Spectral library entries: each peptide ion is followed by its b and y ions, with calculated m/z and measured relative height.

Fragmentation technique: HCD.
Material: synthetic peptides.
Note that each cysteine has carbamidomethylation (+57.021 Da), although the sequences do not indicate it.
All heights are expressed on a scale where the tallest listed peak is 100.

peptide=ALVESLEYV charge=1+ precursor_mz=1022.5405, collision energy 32
m/z 118.086 (I=10) [y1]
m/z 185.128 (I=100) [b2]
m/z 281.150 (I=45) [y2]
m/z 284.197 (I=100) [b3]
m/z 413.239 (I=57) [b4]
m/z 500.271 (I=75) [b5]
m/z 613.356 (I=38) [b6]
m/z 742.398 (I=41) [b7]
m/z 905.461 (I=5) [b8]

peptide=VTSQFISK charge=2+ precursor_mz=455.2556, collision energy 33
m/z 147.113 (I=51) [y1]
m/z 201.123 (I=34) [b2]
m/z 234.145 (I=44) [y2]
m/z 347.229 (I=35) [y3]
m/z 494.297 (I=44) [y4]
m/z 563.282 (I=2) [b5]
m/z 622.356 (I=12) [y5]
m/z 709.388 (I=100) [y6]
m/z 810.436 (I=77) [y7]

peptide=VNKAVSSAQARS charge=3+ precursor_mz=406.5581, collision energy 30
m/z 106.050 (I=7) [y1]
m/z 214.119 (I=5) [b2]
m/z 231.127 (I=3) [y4(2+)]
m/z 262.151 (I=7) [y2]
m/z 266.646 (I=4) [y5(2+)]
m/z 333.188 (I=56) [y3]
m/z 342.214 (I=6) [b3]
m/z 379.214 (I=3) [b8(2+)]
m/z 413.251 (I=19) [b4]
m/z 443.243 (I=8) [b9(2+)]
m/z 461.247 (I=100) [y4]
m/z 478.762 (I=4) [b10(2+)]
m/z 502.778 (I=9) [y10(2+)]
m/z 512.319 (I=7) [b5]
m/z 532.284 (I=46) [y5]
m/z 559.799 (I=10) [y11(2+)]
m/z 599.351 (I=3) [b6]
m/z 619.316 (I=32) [y6]
m/z 686.383 (I=5) [b7]
m/z 706.348 (I=36) [y7]
m/z 805.416 (I=22) [y8]
m/z 876.453 (I=22) [y9]